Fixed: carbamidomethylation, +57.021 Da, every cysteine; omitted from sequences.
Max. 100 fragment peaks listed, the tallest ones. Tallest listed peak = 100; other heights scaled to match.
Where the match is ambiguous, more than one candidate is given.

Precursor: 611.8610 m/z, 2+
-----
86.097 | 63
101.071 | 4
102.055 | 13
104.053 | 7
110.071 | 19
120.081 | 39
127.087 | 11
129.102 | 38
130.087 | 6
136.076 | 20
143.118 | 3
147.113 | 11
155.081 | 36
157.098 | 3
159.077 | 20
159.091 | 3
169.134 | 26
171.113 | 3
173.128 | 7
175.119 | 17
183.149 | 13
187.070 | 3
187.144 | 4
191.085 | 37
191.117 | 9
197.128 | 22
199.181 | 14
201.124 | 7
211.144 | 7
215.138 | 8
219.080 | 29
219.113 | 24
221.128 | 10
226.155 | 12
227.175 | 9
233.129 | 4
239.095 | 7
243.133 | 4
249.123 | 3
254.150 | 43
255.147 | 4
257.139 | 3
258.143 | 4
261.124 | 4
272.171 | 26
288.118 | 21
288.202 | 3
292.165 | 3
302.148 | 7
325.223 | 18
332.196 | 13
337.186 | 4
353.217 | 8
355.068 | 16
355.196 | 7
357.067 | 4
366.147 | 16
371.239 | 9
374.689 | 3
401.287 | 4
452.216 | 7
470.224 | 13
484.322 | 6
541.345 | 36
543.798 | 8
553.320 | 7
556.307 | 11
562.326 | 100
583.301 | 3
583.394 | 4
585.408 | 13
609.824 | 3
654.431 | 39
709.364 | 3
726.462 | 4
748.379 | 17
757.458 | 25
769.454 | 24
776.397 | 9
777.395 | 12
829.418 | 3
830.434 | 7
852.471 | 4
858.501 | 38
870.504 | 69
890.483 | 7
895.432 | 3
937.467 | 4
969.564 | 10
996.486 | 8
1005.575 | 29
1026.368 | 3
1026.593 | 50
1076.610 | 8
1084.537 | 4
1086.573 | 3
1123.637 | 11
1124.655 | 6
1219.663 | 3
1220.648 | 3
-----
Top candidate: VPGVTDLGLVPR
Assignment confidence: 99%
PTMs: none
Elemental formula: C55H95N15O16
Monoisotopic mass: 1221.7081 Da
Cleavages seen: 11 of 11
Observed mass: 1221.707 Da
Annotated peaks:
86.097 immonium L/I
127.087 PG-CO internal
129.102 GV-CO internal
143.118 LG-CO internal
155.081 PG internal
157.098 GV internal
169.134 a(2)
171.113 LG internal
173.128 VT-CO internal
175.119 y(1)
197.128 b(2)
201.124 VT internal
226.155 a(3)
254.150 b(3)
255.147 y(2)-NH3
258.143 GVT internal
272.171 y(2)
325.223 a(4)
353.217 b(4)
355.196 PGVT internal
371.239 y(3)
470.224 PGVTD internal
484.322 y(4)
541.345 y(5)
553.320 y(11)-H2O++
562.326 y(11)++
654.431 y(6)
769.454 y(7)
870.504 y(8)
969.564 y(9)
1026.593 y(10)
1123.637 y(11)
Apparently also in the isolation window: M(+15.99)AFTGDALLIR/2 at m/z 612.33, with b(2) 219.080, y(2) 288.202, b(3) 366.147, y(3) 401.287, y(5) 585.408, y(7) 757.458, y(8) 858.501, y(9) 1005.575, y(10) 1076.610

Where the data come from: Digestion enzyme: trypsin. Spectra from Q Exactive HF.